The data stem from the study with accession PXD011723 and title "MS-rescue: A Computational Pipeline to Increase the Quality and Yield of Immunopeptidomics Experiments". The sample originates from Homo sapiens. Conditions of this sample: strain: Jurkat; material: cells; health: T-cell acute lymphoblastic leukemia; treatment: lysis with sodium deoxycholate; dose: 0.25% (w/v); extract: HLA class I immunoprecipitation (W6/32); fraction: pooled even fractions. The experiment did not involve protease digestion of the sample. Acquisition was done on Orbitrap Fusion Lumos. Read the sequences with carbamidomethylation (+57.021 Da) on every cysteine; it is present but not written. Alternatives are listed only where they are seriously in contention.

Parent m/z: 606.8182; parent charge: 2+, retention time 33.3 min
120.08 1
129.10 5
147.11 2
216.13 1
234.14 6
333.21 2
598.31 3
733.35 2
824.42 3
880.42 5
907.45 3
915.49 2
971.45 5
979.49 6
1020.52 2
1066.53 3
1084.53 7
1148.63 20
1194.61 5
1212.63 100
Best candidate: KLM(+15.99)ENTFVSK [99%]
PTMs: oxidation on M3 | Theoretical neutral mass: 1211.6220 Da | Precursor mass error: -0.1 ppm | Intensity explained: 85% | Bond coverage: 7 of 9 | Protein's organism: Homo sapiens | Precursor neutral mass: 1211.622 Da | Residues the ladder does not order: E4-T6
Peak annotations:
120.08 F immonium
129.10 y1-H2O
147.11 y1
216.13 y2-H2O
234.14 y2
333.21 y3
598.31 precursor-NH3++
733.35 b6
824.42 y7
880.42 b7
907.45 y8-CH4SO
915.49 b8-CH4SO
971.45 y8
979.49 b8
1066.53 b9
1084.53 y9
1212.63 precursor